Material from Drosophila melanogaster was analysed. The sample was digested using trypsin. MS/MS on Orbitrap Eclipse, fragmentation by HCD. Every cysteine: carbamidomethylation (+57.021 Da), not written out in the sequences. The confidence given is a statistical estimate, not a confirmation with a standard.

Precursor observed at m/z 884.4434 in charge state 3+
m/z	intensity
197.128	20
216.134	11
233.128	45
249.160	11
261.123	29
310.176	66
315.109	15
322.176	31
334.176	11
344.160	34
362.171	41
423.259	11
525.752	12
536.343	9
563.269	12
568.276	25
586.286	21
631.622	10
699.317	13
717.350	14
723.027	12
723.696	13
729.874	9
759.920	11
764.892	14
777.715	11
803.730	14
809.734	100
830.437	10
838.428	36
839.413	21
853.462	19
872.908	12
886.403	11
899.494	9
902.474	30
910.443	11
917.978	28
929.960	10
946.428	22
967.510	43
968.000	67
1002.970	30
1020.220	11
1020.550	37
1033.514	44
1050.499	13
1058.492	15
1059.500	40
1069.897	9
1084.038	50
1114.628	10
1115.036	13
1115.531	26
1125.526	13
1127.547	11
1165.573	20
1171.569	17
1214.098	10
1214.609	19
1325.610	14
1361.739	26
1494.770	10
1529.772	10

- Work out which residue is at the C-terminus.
  K = lysine.

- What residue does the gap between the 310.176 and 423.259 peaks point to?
  Delta = 113.083; match: leucine or isoleucine (L/I) (residue mass 113.084).

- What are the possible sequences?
  (pyro)-QIPYTMMKFACFERTVELLYK
Assignment confidence: confident, 99%

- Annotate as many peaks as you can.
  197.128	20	a2
216.134	11	?
233.128	45	?
249.160	11	?
261.123	29	?
310.176	66	y2
315.109	15	?
322.176	31	b3
334.176	11	?
344.160	34	internal PYT-H2O
362.171	41	internal PYT
423.259	11	y3
525.752	12	?
536.343	9	y4
563.269	12	?
568.276	25	b5-H2O
586.286	21	b5
631.622	10	?
699.317	13	b6-H2O
717.350	14	?
723.027	12	?
723.696	13	?
729.874	9	?
759.920	11	?
764.892	14	y12^2
777.715	11	?
803.730	14	?
809.734	100	y19^3
830.437	10	?
838.428	36	y13^2
839.413	21	?
853.462	19	?
872.908	12	?
886.403	11	?
899.494	9	?
902.474	30	y14^2
910.443	11	?
917.978	28	?
929.960	10	?
946.428	22	?
967.510	43	?
968.000	67	y15^2
1002.970	30	?
1020.220	11	?
1020.550	37	?
1033.514	44	y16^2
1050.499	13	?
1058.492	15	b17^2
1059.500	40	?
1069.897	9	?
1084.038	50	y17^2
1114.628	10	?
1115.036	13	b18^2
1115.531	26	b18^2 M+1
1125.526	13	?
1127.547	11	?
1165.573	20	y18^2
1171.569	17	b19^2
1214.098	10	y19^2
1214.609	19	y19^2 M+1
1325.610	14	?
1361.739	26	?
1494.770	10	?
1529.772	10	?